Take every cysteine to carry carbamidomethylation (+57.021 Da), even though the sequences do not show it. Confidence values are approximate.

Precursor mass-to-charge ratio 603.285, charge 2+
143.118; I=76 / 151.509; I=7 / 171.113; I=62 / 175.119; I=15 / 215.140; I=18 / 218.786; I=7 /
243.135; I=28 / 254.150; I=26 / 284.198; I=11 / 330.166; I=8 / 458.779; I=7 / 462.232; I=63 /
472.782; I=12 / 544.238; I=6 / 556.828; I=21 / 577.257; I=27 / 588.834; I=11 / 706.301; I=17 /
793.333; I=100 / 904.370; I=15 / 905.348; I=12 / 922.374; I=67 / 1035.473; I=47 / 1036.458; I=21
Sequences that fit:
- AVIESEN[+0.9840]SAER (99%)
Formula: C48H80N14O22; Theoretical neutral mass: 1204.5572 Da; Share of listed intensity explained: 76%; Bond coverage: 7 of 10; Protein: Small ribosomal subunit protein bS1 (rpsA, P0AG69); Position in protein: 172-182; Organism: Escherichia coli; Observed mass: 1204.555 Da; Order not shown by the fragments: A1-V2, S8-E10
Assigned peaks: 175.119 = y(1) | 462.232 = y(4) | 577.257 = y(5) | 706.301 = y(6) | 793.333 = y(7) | 922.374 = y(8) | 171.113 = b(2) | 284.198 = b(3) | 904.370 = y(8)-H2O | 905.348 = y(8)-NH3 | 143.118 = a(2) | 215.140 = int IE-CO | 243.135 = int IE | 330.166 = int IES

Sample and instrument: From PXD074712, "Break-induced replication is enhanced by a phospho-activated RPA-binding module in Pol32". The study covers Escherichia coli and Saccharomyces cerevisiae. Conditions of this sample: material: recombinant Trx-Pol32 RBM (aa 248-264) fusion protein expressed in E. coli; treatment: in vitro kinase reaction with TAP-tagged Cdc5. Peptides were produced with trypsin as the protease. Fragment spectra were generated by HCD and measured on Orbitrap Exploris 480.